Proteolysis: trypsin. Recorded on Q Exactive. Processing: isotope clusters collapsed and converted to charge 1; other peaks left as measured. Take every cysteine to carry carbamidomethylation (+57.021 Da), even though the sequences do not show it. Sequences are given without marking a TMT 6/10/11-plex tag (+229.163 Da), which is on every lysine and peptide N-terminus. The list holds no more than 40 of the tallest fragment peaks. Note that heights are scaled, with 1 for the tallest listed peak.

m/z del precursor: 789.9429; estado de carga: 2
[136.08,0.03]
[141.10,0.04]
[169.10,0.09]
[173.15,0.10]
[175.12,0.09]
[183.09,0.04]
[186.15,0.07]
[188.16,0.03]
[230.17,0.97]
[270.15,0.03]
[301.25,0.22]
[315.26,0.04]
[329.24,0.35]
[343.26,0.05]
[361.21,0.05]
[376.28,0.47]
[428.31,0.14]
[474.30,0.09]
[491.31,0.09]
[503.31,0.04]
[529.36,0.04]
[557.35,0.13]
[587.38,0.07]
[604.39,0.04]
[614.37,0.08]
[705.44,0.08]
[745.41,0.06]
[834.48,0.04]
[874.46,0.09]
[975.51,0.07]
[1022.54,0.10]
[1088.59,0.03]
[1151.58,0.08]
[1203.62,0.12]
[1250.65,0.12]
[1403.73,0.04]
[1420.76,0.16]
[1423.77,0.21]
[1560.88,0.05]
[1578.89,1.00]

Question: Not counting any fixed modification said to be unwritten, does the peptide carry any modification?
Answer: No, none.

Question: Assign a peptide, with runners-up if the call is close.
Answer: VVEGMETIDK
Reliability: very strong, 99%

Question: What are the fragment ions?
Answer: 1578.89 is precursor, 230.17 is tag ion, 376.28 is y1, 329.24 is b1, 301.25 is a1, 428.31 is b2, 557.35 is b3, 1203.62 is b9, 1250.65 is y9, 1022.54 is y7, 874.46 is b6, 491.31 is y2, 1151.58 is y8, 614.37 is b4, 705.44 is y4, 975.51 is b7, 745.41 is b5, 529.36 is a3, 834.48 is y5, 604.39 is y3, 1088.59 is b8

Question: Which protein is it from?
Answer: Peptidyl-prolyl cis-trans isomerase (ppiA, Q0KCB1), residues 155 to 164.